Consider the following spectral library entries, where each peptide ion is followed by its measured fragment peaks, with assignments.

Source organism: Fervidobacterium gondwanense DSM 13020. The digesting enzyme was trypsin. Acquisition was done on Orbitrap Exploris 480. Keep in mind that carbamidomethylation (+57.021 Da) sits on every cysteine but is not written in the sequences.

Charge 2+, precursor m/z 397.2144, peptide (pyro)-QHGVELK
128.629	83	?
129.102	535	y1-H2O
130.086	374	y1-NH3
136.076	88	?
147.113	397	y1
155.083	116	?
208.953	147	?
210.948	101	?
221.104	301	a2
226.553	999	?
249.098	411	b2
260.197	201	y2
290.493	81	?
306.119	235	b3
371.219	89	?
377.191	320	a4
389.240	87	y3
405.186	245	b4
475.510	92	?
509.715	85	?
534.227	395	b5
535.239	145	?
545.327	261	y5
561.315	83	?
721.751	91	?
806.829	101	?
Reliability: high

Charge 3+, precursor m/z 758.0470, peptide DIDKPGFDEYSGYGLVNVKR
129.102	180	?
136.076	556	immonium Y
175.119	91	y1
178.053	82	?
192.980	68	?
197.447	78	?
201.123	274	a2
226.120	85	?
226.553	999	?
229.119	67	b2
244.130	109	internal-DK
417.176	89	internal-PGFD
516.326	139	y4
615.392	139	y5
656.524	74	?
785.505	300	y7
900.962	85	y16²⁺
901.444	124	?
948.563	66	y8
1005.587	146	y9
1017.447	120	b9
1092.622	224	y10
1105.694	71	?
1775.411	75	?
1797.923	80	?
2205.370	76	?
Reliability: high

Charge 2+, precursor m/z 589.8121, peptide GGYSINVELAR
120.081	232	?
129.103	92	?
131.535	63	?
132.177	70	?
134.786	71	?
136.075	611	immonium Y
144.194	63	?
178.054	83	?
187.108	89	?
226.542	999	?
226.573	358	?
278.113	90	b3
347.137	99	b4-H2O
488.278	95	y4
587.350	85	y5
701.394	389	y6
702.388	111	?
782.382	79	?
814.476	253	y7
901.514	249	y8
902.495	84	?
Reliability: high